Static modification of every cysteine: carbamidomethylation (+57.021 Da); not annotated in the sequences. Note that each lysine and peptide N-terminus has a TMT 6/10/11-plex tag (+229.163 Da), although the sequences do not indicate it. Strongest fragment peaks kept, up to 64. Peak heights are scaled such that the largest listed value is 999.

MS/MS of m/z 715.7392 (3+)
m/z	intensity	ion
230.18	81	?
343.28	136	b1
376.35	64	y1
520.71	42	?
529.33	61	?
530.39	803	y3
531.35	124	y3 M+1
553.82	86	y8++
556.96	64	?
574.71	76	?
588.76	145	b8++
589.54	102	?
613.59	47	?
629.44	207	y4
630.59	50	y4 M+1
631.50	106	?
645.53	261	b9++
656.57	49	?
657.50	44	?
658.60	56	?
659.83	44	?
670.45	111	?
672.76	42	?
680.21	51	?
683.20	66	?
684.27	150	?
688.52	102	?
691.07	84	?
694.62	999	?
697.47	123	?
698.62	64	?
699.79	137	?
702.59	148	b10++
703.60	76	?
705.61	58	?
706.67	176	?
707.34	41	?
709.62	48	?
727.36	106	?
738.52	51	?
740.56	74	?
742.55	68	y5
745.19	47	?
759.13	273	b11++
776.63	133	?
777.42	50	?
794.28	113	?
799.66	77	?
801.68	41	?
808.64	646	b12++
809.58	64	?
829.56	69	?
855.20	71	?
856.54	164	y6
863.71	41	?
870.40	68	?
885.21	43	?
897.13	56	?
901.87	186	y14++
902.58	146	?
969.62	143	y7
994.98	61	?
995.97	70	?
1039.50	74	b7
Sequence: IPSM(+15.99)PMHHINLVPGK [0.55]; alternatively IPSMPM(+15.99)HHINLVPGK [0.45]
Protein: Amphoterin-induced protein 2 (AMIGO2, Q86SJ2)

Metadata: Organism of origin: Homo sapiens. For digestion, trypsin was used. Spectra from Orbitrap Fusion, fragmentation method CID. Low-resolution MS/MS; allow 0.5 m/z on fragment masses.